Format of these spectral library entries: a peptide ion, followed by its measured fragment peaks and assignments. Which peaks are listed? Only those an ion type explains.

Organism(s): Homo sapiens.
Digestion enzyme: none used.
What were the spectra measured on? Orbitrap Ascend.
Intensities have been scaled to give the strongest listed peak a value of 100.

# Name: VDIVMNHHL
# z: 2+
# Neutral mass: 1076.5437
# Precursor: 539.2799
110.071 | 31% [immonium H]
132.102 | 10% [y1]
187.108 | 16% [a2]
215.103 | 26% [b2]
269.161 | 27% [y2]
328.187 | 25% [b3]
375.691 | 15% [y6++]
406.221 | 10% [y3]
432.232 | 24% [y7++]
520.210 | 12% [MNHH internal]
520.264 | 21% [y4]
634.279 | 10% [y5-NH3]
651.304 | 81% [y5]
750.372 | 100% [y6]
863.457 | 44% [y7]
978.482 | 67% [y8]
Match probability: 0.99